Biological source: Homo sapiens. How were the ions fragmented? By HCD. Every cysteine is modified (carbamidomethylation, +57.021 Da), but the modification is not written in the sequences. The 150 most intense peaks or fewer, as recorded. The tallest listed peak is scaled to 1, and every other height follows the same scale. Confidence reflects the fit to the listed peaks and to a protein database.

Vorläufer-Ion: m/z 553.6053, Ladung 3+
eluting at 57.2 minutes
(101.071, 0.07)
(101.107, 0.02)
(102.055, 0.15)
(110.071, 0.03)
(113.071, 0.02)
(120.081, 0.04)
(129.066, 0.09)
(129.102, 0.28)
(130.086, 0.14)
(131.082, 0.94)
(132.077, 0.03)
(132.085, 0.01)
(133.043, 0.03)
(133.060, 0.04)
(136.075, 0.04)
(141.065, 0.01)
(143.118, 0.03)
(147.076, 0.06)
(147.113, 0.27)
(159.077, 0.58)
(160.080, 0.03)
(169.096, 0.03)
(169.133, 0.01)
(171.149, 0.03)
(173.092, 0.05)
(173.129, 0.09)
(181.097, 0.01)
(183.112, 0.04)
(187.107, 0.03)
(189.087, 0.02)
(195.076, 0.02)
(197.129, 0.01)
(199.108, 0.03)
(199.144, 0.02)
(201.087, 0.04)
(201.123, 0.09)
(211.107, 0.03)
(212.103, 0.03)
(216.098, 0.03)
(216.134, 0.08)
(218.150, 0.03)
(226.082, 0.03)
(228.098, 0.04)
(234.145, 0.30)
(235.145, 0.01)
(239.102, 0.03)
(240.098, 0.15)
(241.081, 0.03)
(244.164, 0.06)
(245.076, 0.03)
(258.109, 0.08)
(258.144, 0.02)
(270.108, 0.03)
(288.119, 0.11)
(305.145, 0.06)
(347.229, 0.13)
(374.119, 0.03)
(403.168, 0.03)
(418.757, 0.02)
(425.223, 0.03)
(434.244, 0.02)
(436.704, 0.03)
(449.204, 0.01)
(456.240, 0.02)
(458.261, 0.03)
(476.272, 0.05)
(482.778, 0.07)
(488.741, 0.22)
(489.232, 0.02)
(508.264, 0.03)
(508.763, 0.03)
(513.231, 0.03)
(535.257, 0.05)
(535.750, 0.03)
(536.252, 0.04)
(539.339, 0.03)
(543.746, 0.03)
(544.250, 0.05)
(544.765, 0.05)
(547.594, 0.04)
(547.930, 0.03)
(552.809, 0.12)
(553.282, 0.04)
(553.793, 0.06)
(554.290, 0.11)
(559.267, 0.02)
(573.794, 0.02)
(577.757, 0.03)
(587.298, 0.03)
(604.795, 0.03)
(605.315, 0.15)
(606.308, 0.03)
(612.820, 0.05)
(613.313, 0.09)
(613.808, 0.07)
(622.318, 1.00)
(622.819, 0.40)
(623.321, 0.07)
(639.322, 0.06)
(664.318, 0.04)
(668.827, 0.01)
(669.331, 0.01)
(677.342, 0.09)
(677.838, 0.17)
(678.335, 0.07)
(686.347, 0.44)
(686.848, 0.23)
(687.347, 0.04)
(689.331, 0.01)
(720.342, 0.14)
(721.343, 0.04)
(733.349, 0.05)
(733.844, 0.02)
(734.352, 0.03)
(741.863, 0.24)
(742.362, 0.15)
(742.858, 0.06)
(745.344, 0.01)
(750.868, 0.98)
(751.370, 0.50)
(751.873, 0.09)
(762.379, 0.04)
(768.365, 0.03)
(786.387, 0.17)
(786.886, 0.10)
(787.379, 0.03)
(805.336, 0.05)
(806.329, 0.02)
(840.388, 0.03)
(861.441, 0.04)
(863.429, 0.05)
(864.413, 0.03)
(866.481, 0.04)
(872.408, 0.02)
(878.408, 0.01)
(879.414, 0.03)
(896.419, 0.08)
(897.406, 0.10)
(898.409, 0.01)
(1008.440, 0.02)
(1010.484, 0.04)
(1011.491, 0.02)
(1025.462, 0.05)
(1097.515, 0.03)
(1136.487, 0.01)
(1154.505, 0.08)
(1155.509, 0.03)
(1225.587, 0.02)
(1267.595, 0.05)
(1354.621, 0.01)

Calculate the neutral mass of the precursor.
From (m/z − 1.00728) × 3 we get 1657.794 Da.

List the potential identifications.
1. SAEQPRGNVDEELSK | 0.99

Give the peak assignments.
m/z 101.071: Imm-Q
m/z 101.107: Imm-K
m/z 102.055: Imm-E
m/z 129.102: y1-18
m/z 130.086: y1-17
m/z 131.082: a2
m/z 132.085: a2 13C
m/z 141.065: b2-18
m/z 147.113: y1
m/z 159.077: b2
m/z 160.080: b2 13C
m/z 173.092: int. AE-28
m/z 173.129: int. LS-28
m/z 183.112: int. LS-18
m/z 201.087: int. AE
m/z 201.123: int. LS
m/z 216.134: y2-18
m/z 234.145: y2
m/z 240.098: int. EQ-18
m/z 245.076: int. DE
m/z 258.109: int. EQ
m/z 270.108: b3-18
m/z 288.119: b3
m/z 347.229: y3
m/z 374.119: int. DEE
m/z 425.223: int. PRGN
m/z 458.261: y4-18
m/z 476.272: y4
m/z 513.231: b5
m/z 573.794: y10^2
m/z 605.315: y5
m/z 613.313: y11-18^2
m/z 622.318: y11^2
m/z 622.819: y11^2 13C
m/z 623.321: y11^2 13C2
m/z 639.322: int. PRGNVD
m/z 677.342: y12-18^2
m/z 677.838: y12-17^2
m/z 678.335: y12-17^2 13C
m/z 686.347: y12^2
m/z 686.848: y12^2 13C
m/z 687.347: y12^2 13C2
m/z 720.342: y6
m/z 721.343: y6 13C
m/z 741.863: y13-18^2
m/z 742.362: y13-18^2 13C
m/z 742.858: y13-18^2 13C2
m/z 750.868: y13^2
m/z 751.370: y13^2 13C
m/z 751.873: y13^2 13C2
m/z 786.387: y14^2
m/z 786.886: y14^2 13C

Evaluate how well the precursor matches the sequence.
The m/z should be 553.6042 in theory, so the error is +2.0 ppm.

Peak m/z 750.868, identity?
m/z 750.868 is assigned as y13^2, that is, the last 13 residues (EQPRGNVDEELSK), charge 2+.

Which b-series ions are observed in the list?
b2, b3 and b5.